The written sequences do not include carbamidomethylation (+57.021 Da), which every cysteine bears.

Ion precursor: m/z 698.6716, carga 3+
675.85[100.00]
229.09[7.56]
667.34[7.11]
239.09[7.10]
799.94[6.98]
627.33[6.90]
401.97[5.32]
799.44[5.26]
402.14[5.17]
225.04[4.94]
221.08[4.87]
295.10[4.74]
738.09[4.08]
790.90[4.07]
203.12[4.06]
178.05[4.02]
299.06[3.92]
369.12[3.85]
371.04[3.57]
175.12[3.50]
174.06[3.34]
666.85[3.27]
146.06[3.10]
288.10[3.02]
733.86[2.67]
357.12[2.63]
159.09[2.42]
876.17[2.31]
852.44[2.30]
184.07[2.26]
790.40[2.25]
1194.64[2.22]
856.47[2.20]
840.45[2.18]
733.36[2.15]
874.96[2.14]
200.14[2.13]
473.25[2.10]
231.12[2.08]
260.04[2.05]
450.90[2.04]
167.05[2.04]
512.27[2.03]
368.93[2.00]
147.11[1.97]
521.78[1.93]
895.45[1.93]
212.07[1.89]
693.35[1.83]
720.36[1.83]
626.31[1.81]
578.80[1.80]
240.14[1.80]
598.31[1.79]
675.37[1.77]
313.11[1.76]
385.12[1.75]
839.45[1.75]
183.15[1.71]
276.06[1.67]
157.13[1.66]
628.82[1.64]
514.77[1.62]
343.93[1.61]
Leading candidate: (ac)-MNNLNDPPNWNIRPNSR
How sure: 99%
Alternative assignments: n/a
Chemical formula: C88H136N30O28S
Calculated mass: 2092.9861 Da
Precursor mass error: +3.3 ppm
Share of listed intensity explained: 59%
Bonds covered: 12 of 16
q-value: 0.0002
Protein match: Coiled-coil domain-containing protein 127 (CCDC127, Q96BQ5)
Observed mass: 2092.993 Da
Order not fixed by the main ion series: N11-R13, P14-S16
Labelled peaks:
146.06,a1
159.09,imm. W
174.06,b1
175.12,y1
229.09,int. NN
288.10,b2
385.12,b3-NH3
402.14,b3
473.25,y4
521.78,y8++
578.80,y9++
627.33,y10++
666.85,y11-H2O++
667.34,y11-NH3++
675.85,y11++
733.36,y12++
733.86,y12++ iso1
790.40,y13++
790.90,y13++ iso1
839.45,y7-NH3
856.47,y7
895.45,y15-NH3++

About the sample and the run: Organisms in this study: Homo sapiens and Mus musculus. Protein cleavage by trypsin. Instrument: Q Exactive.